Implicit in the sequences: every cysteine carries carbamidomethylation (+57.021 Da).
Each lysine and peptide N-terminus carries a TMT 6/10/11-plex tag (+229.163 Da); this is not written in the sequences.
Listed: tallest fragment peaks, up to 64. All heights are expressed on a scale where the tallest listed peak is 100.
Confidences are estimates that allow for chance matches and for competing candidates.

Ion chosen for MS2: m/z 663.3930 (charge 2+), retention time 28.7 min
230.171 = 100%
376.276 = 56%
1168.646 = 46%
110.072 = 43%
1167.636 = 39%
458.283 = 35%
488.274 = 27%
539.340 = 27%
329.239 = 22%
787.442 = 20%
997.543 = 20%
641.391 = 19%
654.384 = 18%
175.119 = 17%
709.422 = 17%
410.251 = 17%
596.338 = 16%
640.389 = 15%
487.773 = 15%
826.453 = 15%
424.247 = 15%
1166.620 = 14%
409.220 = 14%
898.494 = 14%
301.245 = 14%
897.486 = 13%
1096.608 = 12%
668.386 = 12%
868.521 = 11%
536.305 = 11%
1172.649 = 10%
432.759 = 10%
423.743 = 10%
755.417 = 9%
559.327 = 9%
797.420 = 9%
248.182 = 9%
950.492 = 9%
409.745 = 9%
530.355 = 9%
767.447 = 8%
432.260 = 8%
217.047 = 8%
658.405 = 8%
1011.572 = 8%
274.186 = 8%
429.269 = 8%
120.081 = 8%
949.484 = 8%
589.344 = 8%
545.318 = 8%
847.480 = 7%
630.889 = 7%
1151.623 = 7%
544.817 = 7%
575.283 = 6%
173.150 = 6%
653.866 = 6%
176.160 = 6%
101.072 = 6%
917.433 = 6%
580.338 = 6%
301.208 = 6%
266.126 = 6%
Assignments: 376.276 = y1 +K, 539.340 = y2 +Y, 668.386 = y3 +E, 767.447 = y4 +V, 997.543 = y6 +ET, 329.239 = b1 +V, 458.283 = b2 +E, 559.327 = b3 +T, 658.405 = b4 +V, 787.442 = b5 +E, 640.389 = b4-H2O, 301.245 = a1, 654.384 = p-H2O 2+, 230.171 = cleaved tag
Peptide call: VETVEYK (confidence 99%)
Mods: only the fixed ones
Calculated monoisotopic mass: 1324.7644 Da
Error: +5.3 ppm
Matched intensity: 37%
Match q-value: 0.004
Precursor neutral mass: 1324.771 Da
Cleavage: one end was not made by the enzyme

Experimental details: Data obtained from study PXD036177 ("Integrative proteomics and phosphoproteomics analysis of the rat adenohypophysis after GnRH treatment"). The sample was prepared from Rattus norvegicus. Conditions of this sample: material: adenohypophysis; multiplexed conditions: negative control and GnRH (gonadorelin) treated. Protease used: trypsin. Fragmentation: HCD; instrument: Q Exactive HF.